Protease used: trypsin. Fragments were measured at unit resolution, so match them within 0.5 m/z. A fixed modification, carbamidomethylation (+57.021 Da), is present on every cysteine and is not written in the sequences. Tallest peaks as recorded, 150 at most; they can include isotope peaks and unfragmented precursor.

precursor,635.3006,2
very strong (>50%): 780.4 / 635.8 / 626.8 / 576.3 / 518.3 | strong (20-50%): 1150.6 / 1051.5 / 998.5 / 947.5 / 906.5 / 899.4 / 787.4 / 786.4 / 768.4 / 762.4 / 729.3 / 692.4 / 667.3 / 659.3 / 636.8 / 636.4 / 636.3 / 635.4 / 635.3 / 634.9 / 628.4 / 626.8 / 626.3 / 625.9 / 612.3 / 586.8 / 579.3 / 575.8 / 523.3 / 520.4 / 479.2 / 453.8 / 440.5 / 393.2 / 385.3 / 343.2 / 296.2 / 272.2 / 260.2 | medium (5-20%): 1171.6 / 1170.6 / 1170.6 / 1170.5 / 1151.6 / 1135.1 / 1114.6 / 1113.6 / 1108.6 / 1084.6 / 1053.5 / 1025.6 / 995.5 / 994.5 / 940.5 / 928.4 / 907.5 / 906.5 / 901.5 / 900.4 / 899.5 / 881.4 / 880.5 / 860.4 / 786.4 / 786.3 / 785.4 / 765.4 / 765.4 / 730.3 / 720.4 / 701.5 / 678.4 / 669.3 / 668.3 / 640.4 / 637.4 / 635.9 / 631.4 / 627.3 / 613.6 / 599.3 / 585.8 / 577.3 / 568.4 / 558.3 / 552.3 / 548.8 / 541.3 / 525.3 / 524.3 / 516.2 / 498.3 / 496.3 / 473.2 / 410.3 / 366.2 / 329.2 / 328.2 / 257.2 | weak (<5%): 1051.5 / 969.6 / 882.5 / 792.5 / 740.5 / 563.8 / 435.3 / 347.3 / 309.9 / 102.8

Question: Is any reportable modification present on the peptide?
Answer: No, none.

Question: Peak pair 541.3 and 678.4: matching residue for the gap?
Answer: Measured gap 137.1 versus residue mass 137.1: a match to histidine (H).

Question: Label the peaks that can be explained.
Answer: 479.2 is y(4)+, 729.3 is y(6)+ +HL, 786.4 is y(7)+ +G, 899.4 is y(8)+ +L, 998.5 is y(9)+ +V, 1113.6 is y(10)+ +D, 1170.6 is y(11)+ +G, 585.8 is y(11)++, 272.2 is b(3)+ +VGD, 541.3 is b(6)+ +VLG, 678.4 is b(7)+ +H, 906.5 is b(9)+ +LD, 453.8 is b(9)++, 518.3 is b(10)++ +E, 1150.6 is b(11)+ +D, 768.4 is y(7)-H2O+, 881.4 is y(8)-H2O+, 523.3 is b(6)-H2O+, 343.2 is a(4)+, 626.3 is parent-H2O++, 524.3 is b(6)-H2O+ iso1, 730.3 is y(6)+ iso1, 882.5 is y(8)-H2O+ iso1, 907.5 is b(9)+ iso1, 1151.6 is b(11)+ iso1

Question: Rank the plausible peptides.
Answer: VGDVLGHLDEDT (0.99)

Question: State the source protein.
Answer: E3 ubiquitin-protein ligase RSP5 (RSP5, P39940), residues 91 to 102.

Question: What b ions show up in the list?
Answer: b3, b6, b7, b9, b10 and b11.